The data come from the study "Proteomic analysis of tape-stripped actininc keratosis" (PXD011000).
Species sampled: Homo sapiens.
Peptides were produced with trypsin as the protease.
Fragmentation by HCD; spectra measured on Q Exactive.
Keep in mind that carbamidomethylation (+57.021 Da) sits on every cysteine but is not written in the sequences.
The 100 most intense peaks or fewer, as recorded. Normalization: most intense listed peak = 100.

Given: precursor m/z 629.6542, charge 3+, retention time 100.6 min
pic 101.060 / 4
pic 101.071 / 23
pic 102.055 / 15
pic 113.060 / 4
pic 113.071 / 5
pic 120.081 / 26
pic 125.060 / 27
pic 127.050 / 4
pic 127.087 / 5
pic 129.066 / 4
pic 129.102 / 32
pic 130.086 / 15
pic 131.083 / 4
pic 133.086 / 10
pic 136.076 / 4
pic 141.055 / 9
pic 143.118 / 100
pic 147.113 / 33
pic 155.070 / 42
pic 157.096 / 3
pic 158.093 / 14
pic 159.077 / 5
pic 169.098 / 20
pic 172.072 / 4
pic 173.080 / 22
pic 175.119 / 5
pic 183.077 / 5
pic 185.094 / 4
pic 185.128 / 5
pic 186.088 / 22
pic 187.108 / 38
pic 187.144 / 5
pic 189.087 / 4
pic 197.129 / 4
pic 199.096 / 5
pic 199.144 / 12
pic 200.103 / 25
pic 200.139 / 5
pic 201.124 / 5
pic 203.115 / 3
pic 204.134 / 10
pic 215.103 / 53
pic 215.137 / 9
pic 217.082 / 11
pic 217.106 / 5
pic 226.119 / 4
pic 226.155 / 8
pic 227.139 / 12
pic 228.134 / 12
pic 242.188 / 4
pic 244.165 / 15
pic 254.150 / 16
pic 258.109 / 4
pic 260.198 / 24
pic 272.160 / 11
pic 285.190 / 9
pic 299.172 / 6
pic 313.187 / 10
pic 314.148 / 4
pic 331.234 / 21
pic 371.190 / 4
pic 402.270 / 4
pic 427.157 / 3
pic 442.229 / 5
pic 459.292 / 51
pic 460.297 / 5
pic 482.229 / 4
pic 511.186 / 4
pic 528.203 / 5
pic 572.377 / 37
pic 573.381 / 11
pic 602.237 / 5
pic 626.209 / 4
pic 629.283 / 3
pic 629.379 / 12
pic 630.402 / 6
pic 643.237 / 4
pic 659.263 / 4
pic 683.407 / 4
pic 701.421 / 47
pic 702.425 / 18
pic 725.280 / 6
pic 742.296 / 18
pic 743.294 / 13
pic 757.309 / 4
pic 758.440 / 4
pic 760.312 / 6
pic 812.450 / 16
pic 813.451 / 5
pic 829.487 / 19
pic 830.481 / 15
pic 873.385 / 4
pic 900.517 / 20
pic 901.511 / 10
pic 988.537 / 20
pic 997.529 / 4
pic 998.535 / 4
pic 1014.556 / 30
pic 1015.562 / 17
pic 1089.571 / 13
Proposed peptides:
* VDTDGNGTINAQELGAALK [99%]
PTMs: none; Elemental formula: C78H131N23O31; Monoisotopic mass: 1885.9381 Da; Precursor error: +1.4 ppm; Share of listed intensity explained: 52%; Bonds covered: 14 of 18; Protein match: Calmodulin-like protein 5 (CALML5, Q9NZT1); Residues: 20-38; Taxon: Homo sapiens; Precursor neutral mass: 1885.941 Da; Cleavage: one end was not made by the enzyme; Order not fixed by the main ion series: V1-D2, T3-N6
Fragment matches: 101.071 imm. Q, 102.055 imm. E, 129.102 y1-H2O, 130.086 y1-NH3, 147.113 y1, 187.108 a2, 200.103 int. GAA, 215.103 b2, 242.188 y2-H2O, 254.150 int. GTI-H2O, 260.198 y2, 272.160 int. GTI, 299.172 int. INA, 313.187 int. LGAA, 314.148 int. NAQ, 331.234 y3, 371.190 int. QEL, 402.270 y4, 442.229 int. AQEL, 459.292 y5, 460.297 y5 isotope, 572.377 y6, 573.381 y6 isotope, 602.237 b6, 659.263 b7, 683.407 y7-H2O, 701.421 y7, 702.425 y7 isotope, 742.296 b8-H2O, 743.294 b8-H2O isotope, 760.312 b8, 812.450 y8-NH3, 813.451 y8-NH3 isotope, 829.487 y8, 873.385 b9, 900.517 y9, 997.529 y10-NH3, 998.535 y10-NH3 isotope, 1014.556 y10, 1015.562 y10 isotope